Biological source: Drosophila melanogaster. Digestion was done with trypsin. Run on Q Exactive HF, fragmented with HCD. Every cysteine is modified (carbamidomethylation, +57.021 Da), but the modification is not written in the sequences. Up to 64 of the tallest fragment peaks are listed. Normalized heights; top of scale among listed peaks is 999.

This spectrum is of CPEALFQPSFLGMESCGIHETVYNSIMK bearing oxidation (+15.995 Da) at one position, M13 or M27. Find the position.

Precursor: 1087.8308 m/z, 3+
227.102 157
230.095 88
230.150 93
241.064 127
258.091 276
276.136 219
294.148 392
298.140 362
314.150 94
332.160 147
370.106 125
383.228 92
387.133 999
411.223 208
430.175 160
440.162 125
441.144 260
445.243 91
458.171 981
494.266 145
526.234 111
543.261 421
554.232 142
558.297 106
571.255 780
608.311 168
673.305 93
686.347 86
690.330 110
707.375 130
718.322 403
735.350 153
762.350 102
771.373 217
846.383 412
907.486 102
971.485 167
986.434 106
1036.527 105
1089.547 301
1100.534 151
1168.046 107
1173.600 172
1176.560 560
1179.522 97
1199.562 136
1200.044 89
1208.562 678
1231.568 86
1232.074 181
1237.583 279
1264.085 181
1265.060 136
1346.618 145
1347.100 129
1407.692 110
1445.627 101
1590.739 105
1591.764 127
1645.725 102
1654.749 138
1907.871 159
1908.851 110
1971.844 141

y2 at 294.148, y6 at 771.373 and y10 at 1237.583: consistent with M27, not with M13. The answer is M27, corresponding to CPEALFQPSFLGMESCGIHETVYNSIM(ox)K.

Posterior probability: 0.99
Peak identities: 227.10 [int(PE)], 230.10 [a2], 230.15 [y2-CH4SO], 258.09 [b2], 276.14 [y2-H2O], 294.15 [y2], 298.14 [int(PEA)], 314.15 [int(PSF-H2O)], 332.16 [int(PSF)], 387.13 [b3], 411.22 [int(PEAL)], 430.18 [a4], 440.16 [b4-H2O], 445.24 [int(PSFL)], 458.17 [b4], 494.27 [y4], 543.26 [a5], 571.26 [b5], 608.31 [y5], 686.35 [int(PEALFQ)], 690.33 [a6], 707.38 [y6-CH4SO], 718.32 [b6], 771.37 [y6], 846.38 [b7], 907.49 [y8-CH4SO], 971.49 [y8], 986.43 [y17^2], 1036.53 [y9-CH4SO], 1100.53 [y9], 1176.56 [y21-CH4SO^2], 1199.56 [y21-H2O^2], 1200.04 [y21-NH3^2], 1208.56 [y21^2], 1237.58 [y10], 1264.09 [y22-NH3^2], 1407.69 [y12], 1654.75 [y14], 1907.87 [y17-CH4SO], 1971.84 [y17]